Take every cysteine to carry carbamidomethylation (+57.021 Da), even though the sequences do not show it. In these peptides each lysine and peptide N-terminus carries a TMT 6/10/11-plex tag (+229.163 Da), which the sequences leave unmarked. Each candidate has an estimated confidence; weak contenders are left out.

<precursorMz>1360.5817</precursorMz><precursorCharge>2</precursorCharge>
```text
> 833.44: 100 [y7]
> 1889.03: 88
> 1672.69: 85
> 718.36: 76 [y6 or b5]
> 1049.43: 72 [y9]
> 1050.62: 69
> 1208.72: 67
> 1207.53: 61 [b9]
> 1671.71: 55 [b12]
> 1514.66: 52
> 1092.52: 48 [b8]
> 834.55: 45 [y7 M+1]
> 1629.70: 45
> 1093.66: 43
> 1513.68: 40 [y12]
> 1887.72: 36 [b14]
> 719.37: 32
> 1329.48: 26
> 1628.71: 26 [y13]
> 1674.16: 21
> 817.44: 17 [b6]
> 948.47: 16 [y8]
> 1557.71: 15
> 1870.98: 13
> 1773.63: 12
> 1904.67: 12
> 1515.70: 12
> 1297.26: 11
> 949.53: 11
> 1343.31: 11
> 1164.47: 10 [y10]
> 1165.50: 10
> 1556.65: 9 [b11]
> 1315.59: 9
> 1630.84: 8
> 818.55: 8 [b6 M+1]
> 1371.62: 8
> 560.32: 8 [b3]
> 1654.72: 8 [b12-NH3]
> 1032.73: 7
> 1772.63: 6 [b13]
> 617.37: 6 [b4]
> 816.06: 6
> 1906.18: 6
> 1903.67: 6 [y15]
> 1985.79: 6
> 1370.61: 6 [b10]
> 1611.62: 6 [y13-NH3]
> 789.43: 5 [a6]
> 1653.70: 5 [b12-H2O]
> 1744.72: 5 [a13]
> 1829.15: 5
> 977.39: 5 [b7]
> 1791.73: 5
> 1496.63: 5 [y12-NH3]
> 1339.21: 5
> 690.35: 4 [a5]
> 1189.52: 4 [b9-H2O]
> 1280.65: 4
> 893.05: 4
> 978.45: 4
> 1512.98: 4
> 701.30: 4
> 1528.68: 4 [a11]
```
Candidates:
* GSWGTVCDDYWDTN[Deamidated]DANVVCR (75%)
* GSWGTVCDDYWDTNDAN[Deamidated]VVCR (20%)
Protein: Scavenger receptor cysteine-rich domain-containing protein DMBT1 (DMBT1, Q9UGM3); Protein's organism: Homo sapiens; Neutral mass: 2719.149 Da

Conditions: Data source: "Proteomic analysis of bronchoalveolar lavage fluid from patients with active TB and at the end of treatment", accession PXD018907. organism=Homo sapiens. Conditions of this sample: material: bronchoalveolar lavage fluid supernatant; mixed groups: active TB pretreatment and end of treatment in one TMT set; extract: albumin and IgG depleted, C18 StageTip fractionated peptides; fraction: fraction 3. Protein digestion was performed with trypsin. Instrument = Orbitrap Fusion Lumos; fragmentation = CID. Expect fragment mass errors of up to 0.5 m/z.